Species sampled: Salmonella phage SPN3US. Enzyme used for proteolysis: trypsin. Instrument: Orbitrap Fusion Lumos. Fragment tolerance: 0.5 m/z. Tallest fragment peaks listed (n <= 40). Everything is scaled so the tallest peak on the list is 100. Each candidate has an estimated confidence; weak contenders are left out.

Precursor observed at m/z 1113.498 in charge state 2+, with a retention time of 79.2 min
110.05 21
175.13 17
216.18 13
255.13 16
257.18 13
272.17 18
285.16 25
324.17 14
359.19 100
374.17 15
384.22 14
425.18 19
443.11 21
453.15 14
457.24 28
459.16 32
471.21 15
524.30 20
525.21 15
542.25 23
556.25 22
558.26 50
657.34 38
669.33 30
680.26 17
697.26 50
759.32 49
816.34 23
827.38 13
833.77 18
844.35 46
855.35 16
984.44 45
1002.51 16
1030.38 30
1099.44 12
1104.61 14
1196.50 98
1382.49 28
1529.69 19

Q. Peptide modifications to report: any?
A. None.

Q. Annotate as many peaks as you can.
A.
m/z 110.05: imm. H
m/z 175.13: y1
m/z 216.18: b2
m/z 255.13: b3-H2O or y2-NH3
m/z 272.17: y2
m/z 359.19: y3
m/z 374.17: b4
m/z 443.11: b5-H2O
m/z 457.24: y4-NH3
m/z 542.25: b6-H2O
m/z 669.33: a7
m/z 680.26: b7-NH3
m/z 697.26: b7
m/z 816.34: a8
m/z 827.38: b8-NH3
m/z 833.77: y13^2
m/z 844.35: b8
m/z 855.35: y7
m/z 984.44: y8
m/z 1030.38: b9
m/z 1099.44: y9
m/z 1104.61: precursor-H2O^2
m/z 1196.50: y10
m/z 1382.49: y11
m/z 1529.69: y12

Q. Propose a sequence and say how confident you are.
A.
1. NTGTSVHFWPDESFFDSPR [near certain]